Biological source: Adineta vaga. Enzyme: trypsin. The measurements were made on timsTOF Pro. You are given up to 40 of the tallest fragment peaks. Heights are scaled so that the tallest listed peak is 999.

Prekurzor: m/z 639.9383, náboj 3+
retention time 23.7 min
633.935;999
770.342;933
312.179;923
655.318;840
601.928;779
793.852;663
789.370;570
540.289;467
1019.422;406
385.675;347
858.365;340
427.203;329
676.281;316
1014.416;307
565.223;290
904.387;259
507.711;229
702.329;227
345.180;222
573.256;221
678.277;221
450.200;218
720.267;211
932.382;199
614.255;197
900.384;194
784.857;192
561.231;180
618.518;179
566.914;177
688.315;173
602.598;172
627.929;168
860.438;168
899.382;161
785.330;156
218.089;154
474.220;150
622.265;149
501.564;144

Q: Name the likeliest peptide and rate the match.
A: DSESKELDDEDDLDHR
Certainty: confident, 99%
Competing matches: n/a

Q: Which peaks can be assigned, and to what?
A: 312.179 is y2 | 345.180 is int ESK | 385.675 is y6²⁺ | 427.203 is y3 | 450.200 is y7²⁺ | 474.220 is int ESKE | 507.711 is y8²⁺ | 540.289 is y4 | 565.223 is y9²⁺ | 633.935 is prec-H2O³⁺ | 655.318 is y5 | 676.281 is b6 | 770.342 is y6 | 784.857 is y13-H2O²⁺ | 785.330 is y13-NH3²⁺ | 789.370 is b7 | 793.852 is y13²⁺ | 858.365 is y14²⁺ | 899.382 is y7 | 904.387 is b8 | 1014.416 is y8 | 1019.422 is b9

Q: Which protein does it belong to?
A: Clusterin-associated protein 1 (EDS130_LOCUS10899, A0A814B4I3, Adineta ricciae), residues 110 to 125 (other genes whose proteins hold it: 3).

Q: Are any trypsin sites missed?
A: Yes: after K5 (1 in all).

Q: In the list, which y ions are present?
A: y2, y3, y4, y5, y6, y7, y8, y9, y13 and y14.

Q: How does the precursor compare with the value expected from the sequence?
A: Theoretical m/z 639.9363; mass error +3.1 ppm.